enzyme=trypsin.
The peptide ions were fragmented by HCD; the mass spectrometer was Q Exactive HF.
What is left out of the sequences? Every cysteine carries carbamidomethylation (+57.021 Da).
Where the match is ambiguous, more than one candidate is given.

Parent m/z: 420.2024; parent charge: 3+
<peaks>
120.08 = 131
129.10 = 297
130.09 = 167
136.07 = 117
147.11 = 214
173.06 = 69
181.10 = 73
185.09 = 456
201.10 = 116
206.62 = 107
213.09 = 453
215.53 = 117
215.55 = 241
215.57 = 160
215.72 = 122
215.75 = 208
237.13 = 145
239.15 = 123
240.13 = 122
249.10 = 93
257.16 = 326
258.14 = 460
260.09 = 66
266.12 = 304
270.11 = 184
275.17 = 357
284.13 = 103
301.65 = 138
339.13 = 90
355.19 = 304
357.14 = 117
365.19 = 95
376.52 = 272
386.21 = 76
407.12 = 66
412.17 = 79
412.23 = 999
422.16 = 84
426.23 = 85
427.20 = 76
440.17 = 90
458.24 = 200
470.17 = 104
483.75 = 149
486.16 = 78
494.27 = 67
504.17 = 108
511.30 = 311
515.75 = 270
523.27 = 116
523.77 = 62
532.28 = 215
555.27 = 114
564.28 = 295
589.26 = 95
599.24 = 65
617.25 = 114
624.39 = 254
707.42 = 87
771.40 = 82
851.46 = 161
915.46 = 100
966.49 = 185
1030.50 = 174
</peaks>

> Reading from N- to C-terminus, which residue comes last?
Lysine (K)

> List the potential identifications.
MPDGSM[Oxidation]LVHQK
Confidence in the match: 0.99

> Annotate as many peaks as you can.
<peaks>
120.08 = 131 [none]
129.10 = 297 [y1-H2O]
130.09 = 167 [y1-NH3]
136.07 = 117 [none]
147.11 = 214 [y1]
173.06 = 69 [none]
181.10 = 73 [none]
185.09 = 456 [none]
201.10 = 116 [a2]
206.62 = 107 [y3²⁺]
213.09 = 453 [none]
215.53 = 117 [none]
215.55 = 241 [none]
215.57 = 160 [none]
215.72 = 122 [none]
215.75 = 208 [none]
237.13 = 145 [none]
239.15 = 123 [none]
240.13 = 122 [none]
249.10 = 93 [none]
257.16 = 326 [y2-H2O]
258.14 = 460 [y2-NH3]
260.09 = 66 [internal DGS]
266.12 = 304 [none]
270.11 = 184 [internal PDG]
275.17 = 357 [y2]
284.13 = 103 [none]
301.65 = 138 [none]
339.13 = 90 [none]
355.19 = 304 [none]
357.14 = 117 [internal PDGS]
365.19 = 95 [internal VHQ]
376.52 = 272 [y10³⁺]
386.21 = 76 [y6²⁺]
407.12 = 66 [internal DGSM[Oxidation]]
412.17 = 79 [none]
412.23 = 999 [y3]
422.16 = 84 [none]
426.23 = 85 [none]
427.20 = 76 [none]
440.17 = 90 [none]
458.24 = 200 [y8²⁺]
470.17 = 104 [b5-H2O]
483.75 = 149 [y9-CH4SO²⁺]
486.16 = 78 [none]
494.27 = 67 [y4-NH3]
504.17 = 108 [internal PDGSM[Oxidation]]
511.30 = 311 [y4]
515.75 = 270 [y9²⁺]
523.27 = 116 [none]
523.77 = 62 [none]
532.28 = 215 [y10-CH4SO²⁺]
555.27 = 114 [y10-H2O²⁺]
564.28 = 295 [y10²⁺]
589.26 = 95 [none]
599.24 = 65 [none]
617.25 = 114 [internal PDGSM[Oxidation]L]
624.39 = 254 [y5]
707.42 = 87 [y6-CH4SO]
771.40 = 82 [none]
851.46 = 161 [none]
915.46 = 100 [y8]
966.49 = 185 [y9-CH4SO]
1030.50 = 174 [y9]
</peaks>